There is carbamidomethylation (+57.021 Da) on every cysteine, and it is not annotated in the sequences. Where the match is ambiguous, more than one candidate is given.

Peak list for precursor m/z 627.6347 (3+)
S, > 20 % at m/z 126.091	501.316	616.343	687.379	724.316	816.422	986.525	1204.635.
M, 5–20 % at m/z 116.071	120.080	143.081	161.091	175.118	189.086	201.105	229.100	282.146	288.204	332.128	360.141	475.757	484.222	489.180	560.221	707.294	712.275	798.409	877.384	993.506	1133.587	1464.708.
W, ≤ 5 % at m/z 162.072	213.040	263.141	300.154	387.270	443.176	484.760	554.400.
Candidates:
1. STPMMEAFK(+42.01)EADNVLR (confidence 90%)
PTMs: acetylation on K9; Theoretical neutral mass: 1879.8808 Da; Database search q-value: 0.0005; Residues whose order the peaks leave open: S1-T2, P3-M4, M5-E6
Fragment annotation: 120.080: imm(F); 126.091: imm(K(ac)-NH3); 161.091: a2; 175.118: y1; 189.086: b2; 201.105: int(PM-CO); 229.100: int(PM); 282.146: int(K(+42.01)E-H2O); 288.204: y2; 300.154: int(K(+42.01)E); 332.128: int(MEA); 360.141: int(PMM); 387.270: y3; 484.760: y8-H2O++; 489.180: int(PMME); 501.316: y4; 560.221: int(PMMEA); 616.343: y5; 687.379: y6; 798.409: y7-H2O; 816.422: y7; 986.525: y8; 1133.587: y9; 1204.635: y10; 1464.708: y12

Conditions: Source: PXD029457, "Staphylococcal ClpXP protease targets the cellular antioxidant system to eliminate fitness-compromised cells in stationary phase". Species sampled: Staphylococcus aureus. Proteins were cut into peptides with trypsin. Instrument of acquisition: Orbitrap Fusion Lumos.